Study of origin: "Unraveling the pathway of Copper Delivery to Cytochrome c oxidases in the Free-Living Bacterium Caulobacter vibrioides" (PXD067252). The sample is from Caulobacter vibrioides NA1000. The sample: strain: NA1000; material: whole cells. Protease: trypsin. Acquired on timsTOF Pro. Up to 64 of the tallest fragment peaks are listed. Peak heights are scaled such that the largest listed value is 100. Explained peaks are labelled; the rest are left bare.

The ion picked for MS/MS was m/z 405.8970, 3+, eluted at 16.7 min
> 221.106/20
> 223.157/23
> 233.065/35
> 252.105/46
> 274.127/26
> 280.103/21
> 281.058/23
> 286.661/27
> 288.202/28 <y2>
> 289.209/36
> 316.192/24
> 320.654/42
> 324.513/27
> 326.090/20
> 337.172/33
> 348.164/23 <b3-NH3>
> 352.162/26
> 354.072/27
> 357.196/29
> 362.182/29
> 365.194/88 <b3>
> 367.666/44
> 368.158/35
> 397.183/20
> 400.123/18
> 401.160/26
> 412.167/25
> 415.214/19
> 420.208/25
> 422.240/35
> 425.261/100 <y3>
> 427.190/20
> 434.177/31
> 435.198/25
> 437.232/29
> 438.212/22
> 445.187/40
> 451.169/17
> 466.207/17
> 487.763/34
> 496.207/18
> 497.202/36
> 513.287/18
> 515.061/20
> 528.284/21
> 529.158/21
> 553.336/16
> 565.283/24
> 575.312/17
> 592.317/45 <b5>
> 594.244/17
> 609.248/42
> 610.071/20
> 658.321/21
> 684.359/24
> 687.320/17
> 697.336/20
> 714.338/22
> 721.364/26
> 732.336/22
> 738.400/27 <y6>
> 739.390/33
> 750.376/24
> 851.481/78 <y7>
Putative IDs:
1. LNHINAQHLR, 98%
Theoretical neutral mass: 1214.6632 Da; Precursor mass error: +4.9 ppm; Matched intensity: 21%; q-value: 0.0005; From protein: Glutamate--tRNA ligase (gltX, Q9A721); Position in protein: 306-315; Organism: Caulobacter vibrioides; Residues the ladder does not order: L1-H3, A6-Q7, L9-R10